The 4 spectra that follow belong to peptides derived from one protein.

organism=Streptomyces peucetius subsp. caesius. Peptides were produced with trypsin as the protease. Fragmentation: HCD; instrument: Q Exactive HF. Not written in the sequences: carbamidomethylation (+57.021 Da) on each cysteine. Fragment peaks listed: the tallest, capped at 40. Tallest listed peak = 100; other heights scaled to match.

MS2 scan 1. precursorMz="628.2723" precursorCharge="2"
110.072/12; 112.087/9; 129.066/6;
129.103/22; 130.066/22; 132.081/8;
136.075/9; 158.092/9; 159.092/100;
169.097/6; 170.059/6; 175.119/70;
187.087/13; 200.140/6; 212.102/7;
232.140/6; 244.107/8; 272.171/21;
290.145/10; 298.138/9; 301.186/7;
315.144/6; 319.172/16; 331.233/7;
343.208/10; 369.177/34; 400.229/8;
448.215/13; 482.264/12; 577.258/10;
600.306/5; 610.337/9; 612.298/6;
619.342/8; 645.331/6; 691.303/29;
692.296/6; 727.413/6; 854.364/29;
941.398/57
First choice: AGWSYNEESGR
P(correct): 99%
Lower-ranked matches: none
Peak assignments:
110.072/12 none; 112.087/9 imm. R-NH3; 129.066/6 b2;
129.103/22 none; 130.066/22 none; 132.081/8 none;
136.075/9 imm. Y; 158.092/9 y1-NH3; 159.092/100 imm. W;
169.097/6 none; 170.059/6 none; 175.119/70 y1;
187.087/13 none; 200.140/6 none; 212.102/7 none;
232.140/6 y2; 244.107/8 GW internal; 272.171/21 none;
290.145/10 none; 298.138/9 none; 301.186/7 none;
315.144/6 b3; 319.172/16 y3; 331.233/7 none;
343.208/10 none; 369.177/34 none; 400.229/8 none;
448.215/13 y4; 482.264/12 none; 577.258/10 y5;
600.306/5 none; 610.337/9 none; 612.298/6 none;
619.342/8 none; 645.331/6 none; 691.303/29 y6;
692.296/6 none; 727.413/6 none; 854.364/29 y7;
941.398/57 y8

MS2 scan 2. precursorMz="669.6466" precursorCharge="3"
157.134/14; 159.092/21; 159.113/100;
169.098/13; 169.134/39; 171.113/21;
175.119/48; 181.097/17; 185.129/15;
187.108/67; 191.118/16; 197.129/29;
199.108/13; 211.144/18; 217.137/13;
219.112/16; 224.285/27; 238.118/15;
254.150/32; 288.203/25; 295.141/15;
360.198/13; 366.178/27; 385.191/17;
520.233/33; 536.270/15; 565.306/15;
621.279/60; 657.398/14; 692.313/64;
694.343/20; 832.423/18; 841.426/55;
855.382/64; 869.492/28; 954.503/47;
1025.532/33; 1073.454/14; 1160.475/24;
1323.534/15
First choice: SVLPVGMYSSMYATCNAR
P(correct): 99%
Lower-ranked matches: none
Peak assignments:
157.134/14 none; 159.092/21 none; 159.113/100 a2;
169.098/13 b2-H2O; 169.134/39 PV-CO internal; 171.113/21 none;
175.119/48 y1; 181.097/17 none; 185.129/15 none;
187.108/67 b2; 191.118/16 none; 197.129/29 PV internal;
199.108/13 none; 211.144/18 LP internal; 217.137/13 none;
219.112/16 none; 224.285/27 none; 238.118/15 none;
254.150/32 PVG internal; 288.203/25 none; 295.141/15 none;
360.198/13 y3; 366.178/27 none; 385.191/17 PVGM internal;
520.233/33 y4; 536.270/15 none; 565.306/15 none;
621.279/60 y5; 657.398/14 none; 692.313/64 y6;
694.343/20 none; 832.423/18 none; 841.426/55 none;
855.382/64 y7; 869.492/28 none; 954.503/47 none;
1025.532/33 none; 1073.454/14 y9; 1160.475/24 y10;
1323.534/15 y11

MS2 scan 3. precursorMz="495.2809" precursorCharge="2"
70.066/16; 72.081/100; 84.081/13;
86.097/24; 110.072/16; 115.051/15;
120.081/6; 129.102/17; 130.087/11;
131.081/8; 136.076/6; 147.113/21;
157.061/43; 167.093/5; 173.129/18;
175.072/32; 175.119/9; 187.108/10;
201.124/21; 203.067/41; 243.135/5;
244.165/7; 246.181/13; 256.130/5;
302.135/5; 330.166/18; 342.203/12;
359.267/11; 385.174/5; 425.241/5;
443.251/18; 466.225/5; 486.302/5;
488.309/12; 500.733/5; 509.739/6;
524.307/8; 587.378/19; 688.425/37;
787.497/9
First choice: SDVTVELVK
P(correct): 99%
Lower-ranked matches: none
Peak assignments:
70.066/16 none; 72.081/100 imm. V; 84.081/13 imm. K-NH3;
86.097/24 imm. L/I; 110.072/16 none; 115.051/15 none;
120.081/6 none; 129.102/17 y1-H2O; 130.087/11 y1-NH3;
131.081/8 none; 136.076/6 none; 147.113/21 y1;
157.061/43 none; 167.093/5 none; 173.129/18 VT-CO internal;
175.072/32 a2; 175.119/9 none; 187.108/10 none;
201.124/21 VT internal; 203.067/41 b2; 243.135/5 EL internal;
244.165/7 none; 246.181/13 y2; 256.130/5 none;
302.135/5 b3; 330.166/18 TVE internal; 342.203/12 VEL internal;
359.267/11 y3; 385.174/5 b4-H2O; 425.241/5 none;
443.251/18 y8-NH3++; 466.225/5 none; 486.302/5 none;
488.309/12 y4; 500.733/5 none; 509.739/6 none;
524.307/8 none; 587.378/19 y5; 688.425/37 y6;
787.497/9 y7

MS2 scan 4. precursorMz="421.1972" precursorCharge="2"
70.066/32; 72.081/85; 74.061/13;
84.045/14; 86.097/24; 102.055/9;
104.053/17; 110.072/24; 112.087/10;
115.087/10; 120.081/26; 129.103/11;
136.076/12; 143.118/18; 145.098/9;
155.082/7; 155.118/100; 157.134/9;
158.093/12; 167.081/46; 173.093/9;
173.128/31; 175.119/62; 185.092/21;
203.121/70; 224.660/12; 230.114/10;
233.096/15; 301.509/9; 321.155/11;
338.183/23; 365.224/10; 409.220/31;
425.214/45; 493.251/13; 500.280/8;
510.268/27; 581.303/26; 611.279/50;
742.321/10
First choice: VMADSYR
P(correct): 99%
Lower-ranked matches: none
Peak assignments:
70.066/32 none; 72.081/85 imm. V; 74.061/13 none;
84.045/14 none; 86.097/24 none; 102.055/9 none;
104.053/17 imm. M; 110.072/24 none; 112.087/10 imm. R-NH3;
115.087/10 none; 120.081/26 none; 129.103/11 none;
136.076/12 imm. Y; 143.118/18 none; 145.098/9 none;
155.082/7 none; 155.118/100 none; 157.134/9 none;
158.093/12 y1-NH3; 167.081/46 none; 173.093/9 none;
173.128/31 none; 175.119/62 y1; 185.092/21 none;
203.121/70 a2; 224.660/12 none; 230.114/10 none;
233.096/15 none; 301.509/9 none; 321.155/11 y2-NH3;
338.183/23 y2; 365.224/10 none; 409.220/31 none;
425.214/45 y3; 493.251/13 none; 500.280/8 none;
510.268/27 none; 581.303/26 none; 611.279/50 y5;
742.321/10 y6

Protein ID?
Flavin-dependent thymidylate synthase (thyX, A0ABY6IF17).

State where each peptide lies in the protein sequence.
SDVTVELVK (15-23), AGWSYNEESGR (95-105), VMADSYR (147-153), SVLPVGMYSSMYATCNAR (174-191).

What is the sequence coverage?
A total of 45 of 246 residues (18%).